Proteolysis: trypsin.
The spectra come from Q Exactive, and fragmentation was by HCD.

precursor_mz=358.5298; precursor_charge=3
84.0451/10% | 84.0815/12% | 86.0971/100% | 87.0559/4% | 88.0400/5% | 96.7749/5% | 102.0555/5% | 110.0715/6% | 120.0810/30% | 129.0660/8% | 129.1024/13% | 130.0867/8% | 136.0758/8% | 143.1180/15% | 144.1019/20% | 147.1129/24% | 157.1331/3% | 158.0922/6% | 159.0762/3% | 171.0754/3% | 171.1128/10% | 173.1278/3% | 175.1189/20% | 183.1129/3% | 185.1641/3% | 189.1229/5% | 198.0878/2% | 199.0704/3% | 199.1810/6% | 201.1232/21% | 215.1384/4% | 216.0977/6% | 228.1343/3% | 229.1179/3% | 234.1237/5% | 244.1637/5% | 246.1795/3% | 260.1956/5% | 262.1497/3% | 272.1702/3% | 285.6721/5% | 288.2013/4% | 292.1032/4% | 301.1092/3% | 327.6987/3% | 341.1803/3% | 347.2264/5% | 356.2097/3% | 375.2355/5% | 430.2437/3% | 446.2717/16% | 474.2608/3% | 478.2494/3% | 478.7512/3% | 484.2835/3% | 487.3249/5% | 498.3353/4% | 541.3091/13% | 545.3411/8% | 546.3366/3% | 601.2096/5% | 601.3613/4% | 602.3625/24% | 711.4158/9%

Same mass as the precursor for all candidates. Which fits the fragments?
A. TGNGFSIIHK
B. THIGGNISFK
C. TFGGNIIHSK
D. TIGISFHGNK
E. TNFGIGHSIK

E, which is TNFGIGHSIK.

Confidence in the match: secure
Matched peaks: y1 = 147.1129, y2 = 260.1956, y3 = 347.2264, y4 = 484.2835, y5 = 541.3091, y6^2+ = 327.6987, y7 = 711.4158, y7^2+ = 356.2097, b2 = 216.0977, y1-18 = 129.1024, y1-17 = 130.0867, y5-18^2+ = 262.1497, y9-17^2+ = 478.2494, b2-18 = 198.0878, b2-17 = 199.0704, int(GI-28) = 143.1180, int(GI) = 171.1128, int(SI-28) = 173.1278, int(SI-18) = 183.1129, int(SI) = 201.1232, int(GIG) = 228.1343, immonium K-17 = 84.0815, immonium L/I = 86.0971, immonium N = 87.0559, immonium H = 110.0715, immonium F = 120.0810, y9-17^2+ 13C = 478.7512